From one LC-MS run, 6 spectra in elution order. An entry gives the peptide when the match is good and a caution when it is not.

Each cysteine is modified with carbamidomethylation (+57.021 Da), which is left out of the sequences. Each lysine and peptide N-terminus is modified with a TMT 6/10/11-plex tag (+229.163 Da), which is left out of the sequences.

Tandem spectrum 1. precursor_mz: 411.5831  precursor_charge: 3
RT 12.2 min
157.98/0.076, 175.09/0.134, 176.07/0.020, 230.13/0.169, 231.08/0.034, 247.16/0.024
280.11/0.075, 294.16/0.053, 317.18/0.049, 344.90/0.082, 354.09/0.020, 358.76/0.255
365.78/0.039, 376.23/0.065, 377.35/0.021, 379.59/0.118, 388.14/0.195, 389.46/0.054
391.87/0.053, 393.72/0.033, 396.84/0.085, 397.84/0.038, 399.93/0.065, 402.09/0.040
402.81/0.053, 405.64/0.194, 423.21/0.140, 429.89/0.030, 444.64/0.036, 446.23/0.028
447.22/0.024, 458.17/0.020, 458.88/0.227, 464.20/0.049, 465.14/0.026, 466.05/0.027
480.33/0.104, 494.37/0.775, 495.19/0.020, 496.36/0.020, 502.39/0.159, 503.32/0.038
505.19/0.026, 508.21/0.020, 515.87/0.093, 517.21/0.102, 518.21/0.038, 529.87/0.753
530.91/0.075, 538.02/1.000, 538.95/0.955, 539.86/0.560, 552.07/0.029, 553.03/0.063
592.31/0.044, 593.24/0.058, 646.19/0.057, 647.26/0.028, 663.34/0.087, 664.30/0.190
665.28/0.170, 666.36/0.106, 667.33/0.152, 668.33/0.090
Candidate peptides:
  KEEAAAR, probability 99%
Molecular formula: C47[13C]8H95N13[15N]2O16
Intensity explained: 35%
Protein: E3 ubiquitin-protein ligase ZNF598 (Znf598, Q80YR4)
Taxon: Mus musculus
Fragment annotation:
m/z 175.09: y(1)
m/z 317.18: y(3)
m/z 358.76: b(2) 2+
m/z 388.14: y(4)
m/z 405.64: parent-H2O 3+
m/z 423.21: b(3) 2+
m/z 458.88: b(4) 2+
m/z 494.37: b(5) 2+
m/z 517.21: y(5)
m/z 518.21: y(5) M+1
m/z 529.87: b(6) 2+
m/z 646.19: y(6)
m/z 647.26: y(6) M+1

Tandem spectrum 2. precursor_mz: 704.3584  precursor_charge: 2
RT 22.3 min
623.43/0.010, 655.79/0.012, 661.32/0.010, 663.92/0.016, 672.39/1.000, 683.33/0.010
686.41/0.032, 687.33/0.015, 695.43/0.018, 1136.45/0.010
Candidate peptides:
  EQLM[+15.9949]SSGSAPR, probability 60%
Fragment annotation: -

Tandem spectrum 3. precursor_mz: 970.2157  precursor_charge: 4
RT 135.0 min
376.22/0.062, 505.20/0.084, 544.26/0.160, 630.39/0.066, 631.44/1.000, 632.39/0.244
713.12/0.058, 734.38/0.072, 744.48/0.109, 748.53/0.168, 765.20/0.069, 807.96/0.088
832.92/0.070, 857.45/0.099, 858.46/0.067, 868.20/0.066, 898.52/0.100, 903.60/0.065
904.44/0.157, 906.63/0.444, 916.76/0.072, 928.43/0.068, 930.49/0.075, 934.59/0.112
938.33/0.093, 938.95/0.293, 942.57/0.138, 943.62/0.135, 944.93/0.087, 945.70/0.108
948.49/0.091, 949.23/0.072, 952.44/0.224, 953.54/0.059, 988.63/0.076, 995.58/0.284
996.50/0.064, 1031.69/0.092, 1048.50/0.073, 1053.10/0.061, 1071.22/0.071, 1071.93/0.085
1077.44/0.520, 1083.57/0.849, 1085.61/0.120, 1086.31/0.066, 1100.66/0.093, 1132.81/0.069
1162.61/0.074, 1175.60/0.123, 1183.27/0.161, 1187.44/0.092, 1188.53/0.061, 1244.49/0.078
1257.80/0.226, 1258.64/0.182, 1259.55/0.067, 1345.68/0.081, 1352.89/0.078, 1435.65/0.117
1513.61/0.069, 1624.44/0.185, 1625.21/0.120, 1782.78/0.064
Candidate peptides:
  ADQPPCCEGPTATCQSPISQVSSSASSNIPSAK, probability 90%
Molecular formula: C153[13C]8H263N43[15N]2O59S3
Intensity explained: 39%
Protein: Interferon-activable protein 205-A (Ifi205a, Q8CGE8)
Taxon: Mus musculus
Fragment annotation:
m/z 376.22: y(1)
m/z 544.26: b(3)
m/z 631.44: y(4)
m/z 632.39: y(4) M+1
m/z 744.48: y(5)
m/z 807.96: b(13) 2+
m/z 898.52: b(6)
m/z 928.43: y(7)-NH3
m/z 944.93: y(17) 2+
m/z 945.70: y(7)
m/z 988.63: y(18) 2+
m/z 995.58: b(16) 2+
m/z 1085.61: y(9)-H2O
m/z 1100.66: b(18) 2+
m/z 1132.81: y(20) 2+
m/z 1183.27: y(21) 2+
m/z 1187.44: b(8)
m/z 1188.53: b(8) M+1
m/z 1244.49: b(9)
m/z 1257.80: b(21) 2+
m/z 1513.61: b(12)
m/z 1624.44: b(29) 2+

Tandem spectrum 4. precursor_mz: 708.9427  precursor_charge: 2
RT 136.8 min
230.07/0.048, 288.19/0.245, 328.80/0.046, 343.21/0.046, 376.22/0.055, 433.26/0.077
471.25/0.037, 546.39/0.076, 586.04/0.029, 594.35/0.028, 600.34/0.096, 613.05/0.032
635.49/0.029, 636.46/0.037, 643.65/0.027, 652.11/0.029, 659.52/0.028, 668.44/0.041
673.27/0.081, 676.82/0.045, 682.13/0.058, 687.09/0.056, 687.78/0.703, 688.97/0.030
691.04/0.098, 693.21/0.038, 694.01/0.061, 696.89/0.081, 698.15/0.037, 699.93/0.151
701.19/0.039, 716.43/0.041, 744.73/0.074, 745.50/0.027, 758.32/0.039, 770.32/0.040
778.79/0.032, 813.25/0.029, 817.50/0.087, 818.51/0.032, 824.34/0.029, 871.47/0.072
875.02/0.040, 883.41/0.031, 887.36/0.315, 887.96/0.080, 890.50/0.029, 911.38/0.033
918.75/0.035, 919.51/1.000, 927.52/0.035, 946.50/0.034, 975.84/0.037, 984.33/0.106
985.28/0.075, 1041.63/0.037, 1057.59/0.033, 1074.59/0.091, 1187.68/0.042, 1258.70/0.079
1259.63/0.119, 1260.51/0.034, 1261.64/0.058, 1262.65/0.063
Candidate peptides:
  LQETGLLGK, probability 99%
Molecular formula: C58[13C]8H115N13[15N]2O18
Intensity explained: 19%
Protein: Histone deacetylase 5 (Hdac5, Q9Z2V6)
Taxon: Mus musculus
Fragment annotation:
m/z 343.21: b(1)
m/z 376.22: y(1)
m/z 433.26: y(2)
m/z 471.25: b(2)
m/z 546.39: y(3)
m/z 600.34: b(3)
m/z 659.52: y(4)
m/z 699.93: parent-H2O 2+
m/z 716.43: y(5)
m/z 758.32: b(5)
m/z 817.50: y(6)
m/z 818.51: y(6) M+1
m/z 871.47: b(6)
m/z 946.50: y(7)
m/z 1041.63: b(8)
m/z 1057.59: y(8)-NH3
m/z 1074.59: y(8)

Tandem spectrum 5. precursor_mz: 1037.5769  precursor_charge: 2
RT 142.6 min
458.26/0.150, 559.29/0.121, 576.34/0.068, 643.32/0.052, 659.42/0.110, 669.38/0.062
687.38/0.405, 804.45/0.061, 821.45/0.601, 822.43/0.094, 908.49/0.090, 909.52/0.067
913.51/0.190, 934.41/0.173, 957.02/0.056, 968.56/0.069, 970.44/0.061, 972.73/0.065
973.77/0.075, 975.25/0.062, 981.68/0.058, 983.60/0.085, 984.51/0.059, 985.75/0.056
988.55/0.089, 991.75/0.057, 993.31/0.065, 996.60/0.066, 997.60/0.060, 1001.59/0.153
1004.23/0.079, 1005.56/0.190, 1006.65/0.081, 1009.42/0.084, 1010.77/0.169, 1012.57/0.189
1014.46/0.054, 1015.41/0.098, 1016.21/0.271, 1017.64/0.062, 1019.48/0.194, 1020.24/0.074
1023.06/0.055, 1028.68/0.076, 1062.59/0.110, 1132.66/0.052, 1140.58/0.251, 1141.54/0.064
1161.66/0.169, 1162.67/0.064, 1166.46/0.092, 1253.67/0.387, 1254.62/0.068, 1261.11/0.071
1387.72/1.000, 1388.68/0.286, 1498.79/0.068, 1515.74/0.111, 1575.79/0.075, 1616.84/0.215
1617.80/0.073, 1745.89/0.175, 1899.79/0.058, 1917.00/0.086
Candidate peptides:
  VETQPEVQLPGPAPNIR, probability 99%
Molecular formula: C89[13C]4H153N24[15N]O28
Intensity explained: 63%
Protein: Neogenin (Neo1, P97798)
Taxon: Mus musculus
Fragment annotation:
m/z 458.26: b(2)
m/z 559.29: b(3)
m/z 659.42: a(4)
m/z 669.38: b(4)-H2O
m/z 687.38: b(4)
m/z 804.45: y(8)-NH3
m/z 821.45: y(8)
m/z 822.43: y(8) M+1
m/z 913.51: b(6)
m/z 934.41: y(9)
m/z 1012.57: b(7)
m/z 1028.68: parent-H2O 2+
m/z 1062.59: y(10)
m/z 1140.58: b(8)
m/z 1141.54: b(8) M+1
m/z 1161.66: y(11)
m/z 1162.67: y(11) M+1
m/z 1253.67: b(9)
m/z 1254.62: b(9) M+1
m/z 1387.72: y(13)
m/z 1388.68: y(13) M+1
m/z 1498.79: y(14)-NH3
m/z 1515.74: y(14)
m/z 1575.79: b(13)
m/z 1616.84: y(15)
m/z 1617.80: y(15) M+1
m/z 1745.89: y(16)

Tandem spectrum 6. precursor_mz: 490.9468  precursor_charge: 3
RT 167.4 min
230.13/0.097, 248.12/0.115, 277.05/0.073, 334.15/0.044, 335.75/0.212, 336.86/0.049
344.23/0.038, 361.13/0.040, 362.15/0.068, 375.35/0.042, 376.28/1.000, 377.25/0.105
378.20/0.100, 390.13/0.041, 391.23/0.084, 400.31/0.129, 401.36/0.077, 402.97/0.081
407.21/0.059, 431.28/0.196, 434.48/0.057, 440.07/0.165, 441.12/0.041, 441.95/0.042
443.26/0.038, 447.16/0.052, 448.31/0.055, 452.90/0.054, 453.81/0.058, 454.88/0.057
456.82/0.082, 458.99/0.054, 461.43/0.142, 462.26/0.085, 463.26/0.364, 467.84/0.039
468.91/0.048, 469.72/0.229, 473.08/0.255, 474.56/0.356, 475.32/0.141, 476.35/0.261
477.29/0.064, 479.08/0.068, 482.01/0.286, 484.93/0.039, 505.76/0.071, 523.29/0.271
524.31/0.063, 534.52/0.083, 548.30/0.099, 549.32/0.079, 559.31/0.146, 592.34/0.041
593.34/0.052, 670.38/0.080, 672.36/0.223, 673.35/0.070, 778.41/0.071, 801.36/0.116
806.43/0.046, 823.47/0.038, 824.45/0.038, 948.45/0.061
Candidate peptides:
  DTLLEM[+15.9949]FK, probability 98%
Molecular formula: C61[13C]8H113N11[15N]2O19S
Intensity explained: 42%
Protein: Threonine--tRNA ligase 2, cytoplasmic (Tars3, Q8BLY2)
Taxon: Mus musculus
Fragment annotation:
m/z 335.75: y(3) 2+
m/z 376.28: y(1)
m/z 377.25: y(1) M+1
m/z 391.23: y(4)-H2O 2+
m/z 400.31: y(4) 2+
m/z 456.82: y(5) 2+
m/z 474.56: b(6) 2+
m/z 523.29: y(2)
m/z 524.31: y(2) M+1
m/z 548.30: b(7) 2+
m/z 559.31: b(3)
m/z 670.38: y(3)
m/z 672.36: b(4)
m/z 673.35: b(4) M+1
m/z 801.36: b(5)
m/z 948.45: b(6)

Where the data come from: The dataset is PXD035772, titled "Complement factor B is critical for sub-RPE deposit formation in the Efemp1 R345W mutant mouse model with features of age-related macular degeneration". Organism of origin: Mus musculus. The study tests whether alternative complement pathway factor B (Cfb) is needed for sub-RPE deposit formation in Efemp1 R345W knock-in mice, a model with features of age-related macular degeneration. Eye proteomes from aged mice of different genotypes were compared by TMT11 multiplexed quantitative proteomics. All runs are fractions of one pooled labelled sample. Whole eyes minus lens; reduction, alkylation, ethanol-chloroform precipitation, trypsin digestion, TMT11 labelling, pooled, high-pH reversed-phase fractionation into 12 fractions, SPS-MS3 on Orbitrap Fusion Lumos. The protein sample was treated with trypsin for digestion. Spectra from Orbitrap Fusion Lumos, fragmentation method CID. Fragment masses are of low resolution, good to about 0.5 m/z.